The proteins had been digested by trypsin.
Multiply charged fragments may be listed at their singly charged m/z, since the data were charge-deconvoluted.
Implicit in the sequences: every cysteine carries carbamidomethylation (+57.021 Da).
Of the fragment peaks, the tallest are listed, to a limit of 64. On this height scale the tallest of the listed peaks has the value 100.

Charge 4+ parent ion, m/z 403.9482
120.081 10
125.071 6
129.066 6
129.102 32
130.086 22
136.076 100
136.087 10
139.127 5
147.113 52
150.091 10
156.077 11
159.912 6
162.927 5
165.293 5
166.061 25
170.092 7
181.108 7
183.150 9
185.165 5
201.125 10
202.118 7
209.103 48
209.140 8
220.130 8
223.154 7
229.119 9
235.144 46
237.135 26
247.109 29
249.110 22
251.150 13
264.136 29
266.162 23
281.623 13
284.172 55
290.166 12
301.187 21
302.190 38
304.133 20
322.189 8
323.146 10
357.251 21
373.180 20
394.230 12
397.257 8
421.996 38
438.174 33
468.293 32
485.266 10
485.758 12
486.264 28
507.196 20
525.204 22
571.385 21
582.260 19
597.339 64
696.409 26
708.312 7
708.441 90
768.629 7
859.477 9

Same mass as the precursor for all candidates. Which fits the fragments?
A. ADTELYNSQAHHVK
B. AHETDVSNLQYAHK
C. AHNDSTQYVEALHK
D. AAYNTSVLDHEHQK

Option C, AHNDSTQYVEALHK. Ion matches (b and y): 1 for A, 3 for B, 11 for C and 1 for D.

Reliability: 0.99
Fragment ions: 147.113 = y(1) | 284.172 = y(2) | 397.257 = y(3) | 468.293 = y(4) | 597.339 = y(5) | 696.409 = y(6) | 859.477 = y(7) | 209.103 = b(2) | 323.146 = b(3) | 438.174 = b(4) | 525.204 = b(5) | 129.102 = y(1)-H2O | 130.086 = y(1)-NH3 | 266.162 = y(2)-H2O | 290.166 = y(5)-H2O++ | 485.266 = y(8)-H2O++ | 485.758 = y(8)-NH3++ | 507.196 = b(5)-H2O | 181.108 = a(2) | 201.125 = int(VE-CO) | 223.154 = int(LH-CO) | 229.119 = int(VE) | 251.150 = int(LH) | 322.189 = int(ALH) | 136.076 = imm Y